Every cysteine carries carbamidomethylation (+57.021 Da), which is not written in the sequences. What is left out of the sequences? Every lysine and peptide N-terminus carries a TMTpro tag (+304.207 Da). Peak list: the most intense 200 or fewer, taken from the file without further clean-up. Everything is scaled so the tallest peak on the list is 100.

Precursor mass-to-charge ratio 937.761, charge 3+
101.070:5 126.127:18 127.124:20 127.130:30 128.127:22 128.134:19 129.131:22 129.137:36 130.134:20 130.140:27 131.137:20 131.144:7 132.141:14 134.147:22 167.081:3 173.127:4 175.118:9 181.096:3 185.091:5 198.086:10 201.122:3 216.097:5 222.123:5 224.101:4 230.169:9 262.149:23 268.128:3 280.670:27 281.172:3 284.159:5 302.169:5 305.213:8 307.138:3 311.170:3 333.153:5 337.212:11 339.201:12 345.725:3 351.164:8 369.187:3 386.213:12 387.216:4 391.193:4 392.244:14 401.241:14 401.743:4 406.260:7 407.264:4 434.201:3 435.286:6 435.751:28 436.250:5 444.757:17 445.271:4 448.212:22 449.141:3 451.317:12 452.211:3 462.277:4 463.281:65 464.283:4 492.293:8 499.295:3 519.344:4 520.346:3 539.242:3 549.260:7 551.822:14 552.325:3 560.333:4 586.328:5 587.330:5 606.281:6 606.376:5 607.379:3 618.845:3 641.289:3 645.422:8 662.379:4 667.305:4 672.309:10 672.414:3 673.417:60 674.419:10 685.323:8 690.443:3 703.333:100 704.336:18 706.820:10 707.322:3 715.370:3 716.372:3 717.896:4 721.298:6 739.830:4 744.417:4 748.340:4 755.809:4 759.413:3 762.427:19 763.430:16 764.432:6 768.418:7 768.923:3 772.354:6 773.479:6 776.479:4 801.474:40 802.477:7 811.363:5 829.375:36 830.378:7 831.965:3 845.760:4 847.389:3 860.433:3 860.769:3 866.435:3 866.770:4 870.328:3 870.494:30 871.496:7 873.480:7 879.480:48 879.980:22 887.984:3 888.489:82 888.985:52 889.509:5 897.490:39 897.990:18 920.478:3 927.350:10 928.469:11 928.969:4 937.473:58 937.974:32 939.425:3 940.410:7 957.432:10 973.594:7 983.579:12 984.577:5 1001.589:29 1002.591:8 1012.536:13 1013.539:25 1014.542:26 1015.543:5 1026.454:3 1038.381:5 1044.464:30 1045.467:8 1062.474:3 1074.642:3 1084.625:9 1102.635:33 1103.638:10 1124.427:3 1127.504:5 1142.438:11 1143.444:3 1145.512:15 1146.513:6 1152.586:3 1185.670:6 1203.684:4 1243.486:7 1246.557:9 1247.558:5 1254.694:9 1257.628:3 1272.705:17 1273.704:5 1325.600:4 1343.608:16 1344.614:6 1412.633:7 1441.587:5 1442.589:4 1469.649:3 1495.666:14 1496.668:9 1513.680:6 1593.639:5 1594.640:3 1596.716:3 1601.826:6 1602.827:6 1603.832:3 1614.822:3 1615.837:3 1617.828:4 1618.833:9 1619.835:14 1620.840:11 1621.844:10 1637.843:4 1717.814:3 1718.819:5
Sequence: SAPLQSLTTS(+79.97)PTTSQGS(+79.97)PGTGESR
Confidence: 98%
PTMs: phosphorylation on S10 and phosphorylation on S17
Monoisotopic mass: 2810.2697 Da
Share of listed intensity explained: 52%
Bonds covered: 20 of 23
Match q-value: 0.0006
Measured neutral mass: 2810.261 Da
Order not shown by the fragments: S6-L7, P11-T12, S14-Q15
Fragment annotation:
ion	m/z
y1	175.118
y2	262.149
y3	391.193
y4	448.212
y5	549.260
y6	606.281
y7	703.333
y8	870.328
y9	927.350
y11	1142.438
y12	1243.486
y14	1441.587
y14^2	721.298
b1	392.244
b2	463.281
b3	560.333
b4	673.417
b5	801.474
b7	1001.589
b8	1102.635
b9	1203.684
y4-NH3^2	216.097
y7-H2O	685.323
y8-H3PO4	772.354
y9-H3PO4	829.375
y10-H3PO4	957.432
y10-NH3	1038.381
y11-H3PO4	1044.464
y11-H2O	1124.427
y12-H3PO4	1145.512
y13-H3PO4	1246.557
y14-H3PO4	1343.608
y14-H3PO4^2	672.309
y15-H3PO4^2	755.809
b2-H2O	445.271
b6-H2O	870.494
b7-H2O	983.579
b8-H2O	1084.625
b9-H2O	1185.670
b10-H3PO4	1272.705
a2	435.286
a4	645.422
a5	773.479
a7	973.594
a8	1074.642
int(SL-CO)	173.127
int(SL)	201.122
int(SLT-H2O)	284.159
int(SLT)	302.169
int(PLQ)	339.201
immonium Q	101.070
cleaved tag	305.213
tag reporter	126.127
tag reporter	127.124
tag reporter	127.130
tag reporter	128.127
tag reporter	128.134
tag reporter	129.131
tag reporter	129.137
tag reporter	130.134
tag reporter	130.140
tag reporter	131.137
tag reporter	131.144
tag reporter	132.141
tag reporter	134.147
b2 isotope	464.283
b4 isotope	674.419
y7 isotope	704.336
b5 isotope	802.477
y9-H3PO4 isotope	830.378
b6-H2O isotope	871.496
b7-H2O isotope	984.577
b7 isotope	1002.591
y11-H3PO4 isotope	1045.467
b8 isotope	1103.638
y11 isotope	1143.444
y12-H3PO4 isotope	1146.513
y13-H3PO4 isotope	1247.558
b10-H3PO4 isotope	1273.704
y14-H3PO4 isotope	1344.614
y14 isotope	1442.589

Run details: Recorded for this sample: fraction: 6. The protease used was trypsin. The spectra were recorded with HCD fragmentation.